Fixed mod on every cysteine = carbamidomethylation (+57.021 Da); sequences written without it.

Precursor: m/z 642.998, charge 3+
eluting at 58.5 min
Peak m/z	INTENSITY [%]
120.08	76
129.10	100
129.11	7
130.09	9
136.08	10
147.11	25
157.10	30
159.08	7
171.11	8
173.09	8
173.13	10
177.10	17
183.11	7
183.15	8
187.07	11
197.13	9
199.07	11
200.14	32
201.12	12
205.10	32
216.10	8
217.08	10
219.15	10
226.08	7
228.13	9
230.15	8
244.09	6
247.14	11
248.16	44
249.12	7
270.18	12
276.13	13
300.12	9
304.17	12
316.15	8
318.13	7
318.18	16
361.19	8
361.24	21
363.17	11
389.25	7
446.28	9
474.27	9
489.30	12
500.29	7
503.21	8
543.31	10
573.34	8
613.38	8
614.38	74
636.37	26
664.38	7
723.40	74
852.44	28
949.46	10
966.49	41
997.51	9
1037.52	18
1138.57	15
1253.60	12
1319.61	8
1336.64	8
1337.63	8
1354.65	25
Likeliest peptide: GVIGFVTDTANESFQITK 0.99
Cleavages seen: 15 of 17
Fragment assignments: 147.11 -> y1 | 248.16 -> y2 | 361.24 -> y3 | 489.30 -> y4 | 636.37 -> y5 | 723.40 -> y6 | 852.44 -> y7 | 966.49 -> y8 | 1037.52 -> y9 | 1138.57 -> y10 | 1253.60 -> y11 | 1354.65 -> y12 | 157.10 -> b2 | 270.18 -> b3 | 474.27 -> b5 | 573.34 -> b6 | 130.09 -> y1-NH3 | 230.15 -> y2-H2O | 949.46 -> y8-NH3 | 1336.64 -> y12-H2O | 129.10 -> a2 | 446.28 -> a5 | 171.11 -> internal IG | 173.09 -> internal TA | 173.13 -> internal VT-CO | 177.10 -> internal GF-CO | 183.11 -> internal VT-H2O | 199.07 -> internal TD-H2O | 201.12 -> internal VT | 205.10 -> internal GF | 216.10 -> internal NE-CO | 217.08 -> internal TD | 219.15 -> internal FV-CO | 226.08 -> internal NE-H2O | 244.09 -> internal NE | 247.14 -> internal FV | 276.13 -> internal FQ | 300.12 -> internal TDT-H2O | 304.17 -> internal GFV | 316.15 -> internal VTD | 318.13 -> internal TDT | 318.18 -> internal IGF | 363.17 -> internal SFQ | 120.08 -> imm F | 1337.63 -> y12-H2O 13C

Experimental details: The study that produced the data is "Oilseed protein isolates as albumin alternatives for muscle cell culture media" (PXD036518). The sample: organism: Brassica napus; material: rapeseed protein isolate; extract: alkaline extraction, acid precipitation, soluble at pH 7.2, ultrafiltration 3 kDa. Cleavage enzyme: trypsin. The instrument in this experiment was Orbitrap Exploris 480; ions were fragmented by HCD.